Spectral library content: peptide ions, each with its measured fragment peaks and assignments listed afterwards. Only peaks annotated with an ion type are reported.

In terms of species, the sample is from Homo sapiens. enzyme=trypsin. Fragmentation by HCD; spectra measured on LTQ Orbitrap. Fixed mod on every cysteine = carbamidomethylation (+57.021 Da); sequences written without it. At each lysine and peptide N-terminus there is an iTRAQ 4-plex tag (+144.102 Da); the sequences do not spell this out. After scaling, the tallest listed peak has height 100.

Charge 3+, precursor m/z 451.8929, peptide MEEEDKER
peak(778.307, 40.1) (b5+)
peak(691.390, 7.7) (y4+)
peak(663.282, 18.1) (b4+)
peak(590.280, 32.4) (b7++)
peak(576.362, 16.9) (y3+)
peak(539.763, 22.2) (y7++)
peak(534.239, 27.5) (b3+)
peak(530.757, 27.8) (y7-H2O++)
peak(525.758, 14.0) (b6++)
peak(517.276, 17.8) (int. EDK)
peak(475.241, 27.8) (y6++)
peak(466.236, 20.4) (y6-H2O++)
peak(445.889, 12.8) (parent-H2O+++)
peak(410.720, 28.3) (y5++)
peak(405.196, 11.9) (b2+)
peak(402.250, 48.4) (int. KE)
peak(401.714, 15.0) (y5-H2O++)
peak(384.239, 7.4) (int. KE-H2O)
peak(374.255, 6.1) (int. KE-CO)
peak(346.198, 24.8) (y4++)
peak(304.162, 5.9) (y2+)
peak(288.685, 98.5) (y3++)
peak(276.153, 7.9) (b1+)
peak(274.152, 5.7) (y5+++)
peak(175.119, 100.0) (y1+)
peak(158.093, 23.1) (y1-NH3+)
peak(157.109, 6.5) (y1-H2O+)
Assignment confidence: 0.90

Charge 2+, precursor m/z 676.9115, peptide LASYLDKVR
peak(1095.630, 7.6) (y8+)
peak(807.437, 18.4) (b6+)
peak(774.495, 10.0) (y5+)
peak(692.411, 7.0) (b5+)
peak(668.406, 13.0) (parent-H2O++ 13C)
peak(667.907, 9.0) (parent-H2O++)
peak(661.412, 20.5) (y4+)
peak(561.318, 12.8) (b4-H2O+)
peak(546.385, 100.0) (y3+)
peak(540.323, 6.0) (b7++)
peak(416.263, 6.0) (b3+)
peak(398.252, 28.2) (b3-H2O+)
peak(388.267, 14.9) (a3+)
peak(258.194, 6.2) (b1+)
peak(230.199, 6.4) (a1+)
peak(175.119, 24.5) (y1+)
peak(158.092, 9.1) (y1-NH3+)
peak(145.108, 43.7) (whole tag)
peak(136.076, 35.0) (immonium Y)
peak(112.086, 7.7) (immonium R-NH3)
Assignment confidence: 0.99

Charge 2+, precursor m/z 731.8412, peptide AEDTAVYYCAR
peak(831.384, 4.1) (y6+)
peak(715.286, 4.8) (y5-NH3+)
peak(632.301, 16.2) (b5+)
peak(614.289, 9.7) (b5-H2O+)
peak(569.250, 9.0) (y4+)
peak(561.265, 5.4) (b4+)
peak(543.253, 13.2) (b4-H2O+)
peak(460.215, 100.0) (b3+)
peak(442.203, 5.0) (b3-H2O+)
peak(406.186, 5.9) (y3+)
peak(389.160, 7.5) (y3-NH3+)
peak(345.189, 9.7) (b2+)
peak(317.193, 5.1) (a2+)
peak(216.145, 9.9) (b1+)
peak(188.151, 7.9) (a1+)
peak(175.119, 8.5) (y1+)
peak(158.092, 8.1) (y1-NH3+)
peak(145.108, 22.9) (whole tag)
peak(136.076, 27.1) (immonium Y)
peak(133.043, 4.1) (immonium C(cam))
Assignment confidence: 0.99

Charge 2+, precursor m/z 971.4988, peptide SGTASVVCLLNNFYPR
peak(746.413, 38.1) (b7+)
peak(696.346, 42.5) (y5+)
peak(647.346, 22.2) (b6+)
peak(629.336, 54.6) (b6-H2O+)
peak(619.352, 12.4) (a6+)
peak(582.302, 20.4) (y4+)
peak(548.277, 43.4) (b5+)
peak(530.268, 100.0) (b5-H2O+)
peak(520.281, 15.3) (a5+)
peak(461.246, 45.7) (b4+)
peak(443.236, 38.6) (b4-H2O+)
peak(435.235, 10.3) (y3+)
peak(417.221, 37.8) (y3-H2O+)
peak(390.210, 18.2) (b3+)
peak(372.199, 79.4) (b3-H2O+)
peak(362.214, 21.7) (a3+)
peak(272.171, 19.1) (y2+)
peak(254.161, 8.9) (y2-H2O+)
peak(232.140, 19.2) (b1+)
peak(175.119, 31.6) (y1+)
peak(158.092, 12.9) (y1-NH3+)
peak(145.108, 26.3) (whole tag)
peak(136.076, 35.0) (immonium Y)
peak(120.081, 75.1) (immonium F)
Assignment confidence: 0.99

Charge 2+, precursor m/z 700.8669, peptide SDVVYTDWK
peak(955.500, 1.6) (y6+)
peak(924.442, 2.3) (b7+)
peak(856.432, 5.6) (y5+)
peak(708.367, 4.5) (b5+)
peak(693.369, 7.9) (y4+)
peak(592.322, 4.1) (y3+)
peak(545.305, 16.8) (b4+)
peak(517.310, 5.7) (a4+)
peak(477.294, 100.0) (y2+)
peak(460.268, 8.2) (y2-NH3+)
peak(446.236, 35.2) (b3+)
peak(418.242, 6.8) (a3+)
peak(347.168, 54.8) (b2+)
peak(329.157, 2.3) (b2-H2O+)
peak(291.215, 33.5) (y1+)
peak(274.187, 2.0) (y1-NH3+)
peak(232.141, 6.3) (b1+)
peak(204.146, 2.7) (a1+)
peak(145.109, 16.0) (whole tag)
peak(136.076, 4.2) (immonium Y)
Assignment confidence: 0.99

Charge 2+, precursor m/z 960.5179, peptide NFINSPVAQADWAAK
peak(805.436, 11.4) (y6+)
peak(734.399, 11.8) (y5+)
peak(720.384, 25.0) (b5+)
peak(702.373, 18.5) (b5-H2O+)
peak(692.388, 8.6) (a5+)
peak(633.351, 54.1) (b4+)
peak(619.372, 72.8) (y4+)
peak(605.355, 4.5) (a4+)
peak(582.289, 5.5) (int. PVAQAD)
peak(519.308, 51.7) (b3+)
peak(491.314, 44.6) (a3+)
peak(433.293, 66.8) (y3+)
peak(406.224, 56.9) (b2+)
peak(396.225, 4.0) (int. PVAQ)
peak(378.229, 29.3) (a2+)
peak(362.256, 100.0) (y2+)
peak(291.218, 91.4) (y1+)
peak(274.190, 4.3) (y1-NH3+)
peak(268.165, 3.8) (int. PVA)
peak(259.156, 61.4) (b1+)
peak(231.161, 12.7) (a1+)
peak(200.102, 5.2) (int. AQ)
peak(197.128, 8.4) (int. PV)
peak(169.134, 14.6) (int. PV-CO)
peak(159.092, 8.9) (immonium W)
peak(143.081, 5.6) (int. AA)
peak(120.081, 14.8) (immonium F)
Assignment confidence: 0.99